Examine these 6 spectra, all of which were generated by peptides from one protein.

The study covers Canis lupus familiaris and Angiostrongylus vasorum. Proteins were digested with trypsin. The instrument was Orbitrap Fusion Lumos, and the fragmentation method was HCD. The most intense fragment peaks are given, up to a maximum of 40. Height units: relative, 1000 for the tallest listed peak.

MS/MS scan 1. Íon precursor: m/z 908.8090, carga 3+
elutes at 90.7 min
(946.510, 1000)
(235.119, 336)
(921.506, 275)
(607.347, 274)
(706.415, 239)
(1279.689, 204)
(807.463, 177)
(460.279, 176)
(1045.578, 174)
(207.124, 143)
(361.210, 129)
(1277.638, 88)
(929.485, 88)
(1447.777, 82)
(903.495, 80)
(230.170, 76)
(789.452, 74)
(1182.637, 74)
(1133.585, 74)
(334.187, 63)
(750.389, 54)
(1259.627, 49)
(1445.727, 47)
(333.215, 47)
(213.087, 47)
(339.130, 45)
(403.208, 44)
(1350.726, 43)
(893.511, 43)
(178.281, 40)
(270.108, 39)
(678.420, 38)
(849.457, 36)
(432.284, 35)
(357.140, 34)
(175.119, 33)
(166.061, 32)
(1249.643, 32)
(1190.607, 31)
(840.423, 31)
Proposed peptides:
#1 [+229.1629]-MVFVTNPDGSPAPHVPVGIQNYR (prob. 99%)
Interpreted peaks:
- y1, 175.119
- y6, 750.389
- y7, 849.457
- y8, 946.510
- y9, 1045.578
- y10, 1182.637
- y11, 1279.689
- y12, 1350.726
- y13, 1447.777
- b1, 361.210
- b2, 460.279
- b3, 607.347
- b4, 706.415
- b5, 807.463
- b6, 921.506
- b8, 1133.585
- b9, 1190.607
- b10, 1277.638
- b12, 1445.727
- b14^2, 840.423
- y8-NH3, 929.485
- b5-H2O, 789.452
- b6-H2O, 903.495
- b10-H2O, 1259.627
- a1, 333.215
- a2, 432.284
- a4, 678.420
- a6, 893.511
- a10, 1249.643
- internal PH-CO, 207.124
- internal PD, 213.087
- internal PH, 235.119
- internal PDG, 270.108
- internal PHV, 334.187
- internal PDGS, 357.140
- internal PAPH, 403.208
- whole tag, 230.170

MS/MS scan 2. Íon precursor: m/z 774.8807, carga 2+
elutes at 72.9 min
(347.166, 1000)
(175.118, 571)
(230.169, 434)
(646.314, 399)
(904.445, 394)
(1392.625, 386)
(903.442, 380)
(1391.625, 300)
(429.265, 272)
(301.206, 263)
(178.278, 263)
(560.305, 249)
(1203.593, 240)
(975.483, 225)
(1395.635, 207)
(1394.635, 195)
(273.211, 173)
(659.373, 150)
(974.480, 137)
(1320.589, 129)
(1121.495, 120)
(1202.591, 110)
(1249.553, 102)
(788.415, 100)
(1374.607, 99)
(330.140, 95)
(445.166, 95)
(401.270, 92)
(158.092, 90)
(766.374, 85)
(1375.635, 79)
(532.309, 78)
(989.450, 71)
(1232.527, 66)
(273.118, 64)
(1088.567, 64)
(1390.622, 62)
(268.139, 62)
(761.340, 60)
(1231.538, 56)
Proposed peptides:
#1 [+229.1629]-AQMVEDAIDGDR (prob. 99%)
Interpreted peaks:
- y1, 175.118
- y3, 347.166
- y6, 646.314
- y7, 761.340
- y9, 989.450
- b1, 301.206
- b2, 429.265
- b3, 560.305
- b4, 659.373
- b5, 788.415
- b6, 903.442
- b7, 974.480
- b9, 1202.591
- y1-NH3, 158.092
- y2-NH3, 273.118
- y3-NH3, 330.140
- y4-NH3, 445.166
- a1, 273.211
- a2, 401.270
- a3, 532.309
- whole tag, 230.169
- b6 M+1, 904.445

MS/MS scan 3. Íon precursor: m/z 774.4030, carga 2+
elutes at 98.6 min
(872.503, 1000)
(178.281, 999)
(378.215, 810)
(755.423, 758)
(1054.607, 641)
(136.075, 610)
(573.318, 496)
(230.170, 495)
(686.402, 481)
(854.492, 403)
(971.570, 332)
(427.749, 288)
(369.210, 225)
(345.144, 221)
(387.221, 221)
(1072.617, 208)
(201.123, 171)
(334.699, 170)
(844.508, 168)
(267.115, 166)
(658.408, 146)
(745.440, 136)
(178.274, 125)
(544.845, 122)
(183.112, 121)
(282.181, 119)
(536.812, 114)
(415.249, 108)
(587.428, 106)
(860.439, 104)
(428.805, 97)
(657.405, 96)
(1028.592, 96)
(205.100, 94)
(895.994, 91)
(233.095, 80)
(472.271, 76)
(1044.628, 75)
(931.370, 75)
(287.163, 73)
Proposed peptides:
#1 [+229.1629]-GQGTLSVVTMYY (prob. 99%)
Interpreted peaks:
- y2, 345.144
- b2, 415.249
- b3, 472.271
- b4, 573.318
- b5, 686.402
- b7, 872.503
- b8, 971.570
- b9, 1072.617
- b6-H2O, 755.423
- b7-H2O, 854.492
- b9-H2O, 1054.607
- a5, 658.408
- a7, 844.508
- a9, 1044.628
- internal LS-H2O, 183.112
- internal LS, 201.123
- internal TM-CO, 205.100
- internal TM, 233.095
- internal SVVT, 387.221
- immonium Y, 136.075
- whole tag, 230.170

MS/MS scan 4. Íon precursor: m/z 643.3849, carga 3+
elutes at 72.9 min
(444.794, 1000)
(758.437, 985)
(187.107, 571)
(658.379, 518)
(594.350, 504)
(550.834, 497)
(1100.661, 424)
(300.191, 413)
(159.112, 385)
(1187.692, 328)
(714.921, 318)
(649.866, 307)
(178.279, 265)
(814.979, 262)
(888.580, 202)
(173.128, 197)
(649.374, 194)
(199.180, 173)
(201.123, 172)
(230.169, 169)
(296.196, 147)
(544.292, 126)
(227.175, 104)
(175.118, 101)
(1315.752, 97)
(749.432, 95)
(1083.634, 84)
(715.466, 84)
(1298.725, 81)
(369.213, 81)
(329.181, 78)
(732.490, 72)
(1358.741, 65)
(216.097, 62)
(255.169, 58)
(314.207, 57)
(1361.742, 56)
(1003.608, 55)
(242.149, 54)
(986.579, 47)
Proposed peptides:
#1 SVIISIQSPDGVTVK[+229.1629]R (prob. 99%)
Interpreted peaks:
- y1, 175.118
- y4, 732.490
- y6, 888.580
- y6^2, 444.794
- y7, 1003.608
- y8, 1100.661
- y8^2, 550.834
- y9, 1187.692
- y9^2, 594.350
- y10, 1315.752
- y10^2, 658.379
- y11^2, 714.921
- y12^2, 758.437
- y13^2, 814.979
- b2, 187.107
- b3, 300.191
- y4-NH3, 715.466
- y7-NH3, 986.579
- y8-NH3, 1083.634
- y10-NH3, 1298.725
- y10-H2O^2, 649.374
- y10-NH3^2, 649.866
- y12-H2O^2, 749.432
- a2, 159.112
- internal IS-CO, 173.128
- internal II-CO, 199.180
- internal IS, 201.123
- internal QS, 216.097
- internal II, 227.175
- internal IQ, 242.149
- internal IIS-H2O, 296.196
- internal IIS, 314.207
- internal SIQ, 329.181
- whole tag, 230.169

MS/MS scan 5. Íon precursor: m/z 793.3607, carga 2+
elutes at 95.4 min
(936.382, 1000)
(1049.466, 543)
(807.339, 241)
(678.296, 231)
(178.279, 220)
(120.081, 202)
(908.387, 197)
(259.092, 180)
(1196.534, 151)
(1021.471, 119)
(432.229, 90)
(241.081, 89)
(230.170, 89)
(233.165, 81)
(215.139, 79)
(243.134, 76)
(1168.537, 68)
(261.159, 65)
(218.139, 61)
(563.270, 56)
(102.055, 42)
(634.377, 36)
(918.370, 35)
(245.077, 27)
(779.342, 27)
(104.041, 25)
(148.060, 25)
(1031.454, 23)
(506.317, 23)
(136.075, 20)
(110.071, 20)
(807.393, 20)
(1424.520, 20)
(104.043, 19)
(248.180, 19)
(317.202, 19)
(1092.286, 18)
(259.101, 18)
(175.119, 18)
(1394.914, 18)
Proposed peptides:
#1 [+229.1629]-SDMDEELFLEE (prob. 99%)
Interpreted peaks:
- y1, 148.060
- b1, 317.202
- b2, 432.229
- b3, 563.270
- b4, 678.296
- b5, 807.339
- b6, 936.382
- b7, 1049.466
- b8, 1196.534
- y2-H2O, 259.092
- b6-H2O, 918.370
- b7-H2O, 1031.454
- a5, 779.342
- a6, 908.387
- a7, 1021.471
- a8, 1168.537
- internal EL-CO, 215.139
- internal LF-CO, 233.165
- internal EL, 243.134
- internal DE, 245.077
- internal LF, 261.159
- immonium E, 102.055
- immonium F, 120.081
- whole tag, 230.170

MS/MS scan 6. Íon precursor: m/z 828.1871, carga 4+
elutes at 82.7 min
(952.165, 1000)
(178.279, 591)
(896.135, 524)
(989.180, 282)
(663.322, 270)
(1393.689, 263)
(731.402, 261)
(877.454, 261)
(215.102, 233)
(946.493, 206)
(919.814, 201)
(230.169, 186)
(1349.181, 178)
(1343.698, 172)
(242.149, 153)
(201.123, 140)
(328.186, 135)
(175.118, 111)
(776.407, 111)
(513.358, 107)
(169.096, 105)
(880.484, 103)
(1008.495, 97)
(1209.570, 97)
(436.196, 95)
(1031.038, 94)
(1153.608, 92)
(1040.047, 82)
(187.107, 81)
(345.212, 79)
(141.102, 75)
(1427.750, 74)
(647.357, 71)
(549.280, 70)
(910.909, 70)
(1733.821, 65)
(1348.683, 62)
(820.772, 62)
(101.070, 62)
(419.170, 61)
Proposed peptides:
#1 VDIQPAPENVK[+229.1629]RPQDALNSMTLNIC[+57.0215]TR (prob. 99%)
Interpreted peaks:
- y1, 175.118
- y3, 436.196
- y4, 549.280
- y5, 663.322
- y6, 776.407
- y7, 877.454
- y8, 1008.495
- y10, 1209.570
- y12, 1393.689
- y15, 1733.821
- y19^3, 820.772
- y21^2, 1343.698
- y21^3, 896.135
- y22^3, 919.814
- y23^2, 1427.750
- y23^3, 952.165
- b2, 215.102
- b3, 328.186
- y3-NH3, 419.170
- a2, 187.107
- internal PA-CO, 141.102
- internal PA, 169.096
- internal IQ, 242.149
- immonium Q, 101.070
- whole tag, 230.169

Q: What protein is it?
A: Complement C3 (C3, A0A8C0NYP3, Canis lupus).